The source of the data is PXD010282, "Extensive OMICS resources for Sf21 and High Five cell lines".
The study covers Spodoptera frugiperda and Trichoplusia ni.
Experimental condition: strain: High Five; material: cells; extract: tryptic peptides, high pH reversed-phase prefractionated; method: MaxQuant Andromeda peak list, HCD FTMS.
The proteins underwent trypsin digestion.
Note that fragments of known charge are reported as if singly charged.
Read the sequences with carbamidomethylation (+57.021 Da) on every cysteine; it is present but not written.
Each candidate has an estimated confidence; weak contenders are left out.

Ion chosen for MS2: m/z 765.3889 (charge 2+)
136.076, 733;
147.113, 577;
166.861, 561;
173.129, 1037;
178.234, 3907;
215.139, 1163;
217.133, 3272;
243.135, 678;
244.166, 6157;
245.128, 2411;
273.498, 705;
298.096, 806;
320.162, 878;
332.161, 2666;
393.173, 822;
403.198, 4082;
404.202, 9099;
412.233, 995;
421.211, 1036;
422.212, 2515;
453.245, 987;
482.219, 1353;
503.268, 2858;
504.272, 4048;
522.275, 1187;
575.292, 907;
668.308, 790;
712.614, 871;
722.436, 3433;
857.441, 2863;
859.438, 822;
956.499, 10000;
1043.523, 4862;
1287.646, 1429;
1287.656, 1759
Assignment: LEPFSPGQVYHAGK [firm, 99%]
Mods: none
Chemical formula: C71H104N18O20
Theoretical neutral mass: 1528.7674 Da
Mass error: -2.7 ppm
Bond coverage: 7 of 13
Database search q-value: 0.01
Observed mass: 1528.763 Da
Annotation:
  147.113 y_1+
  412.233 y_4+
  575.292 y_5+
  859.438 y_8+
  956.499 y_9+
  1043.523 y_10+
  522.275 y_10++
  1287.646 y_12+
  243.135 b_2+
  215.139 a_2+
  332.161 internal PFS
  136.076 immonium Y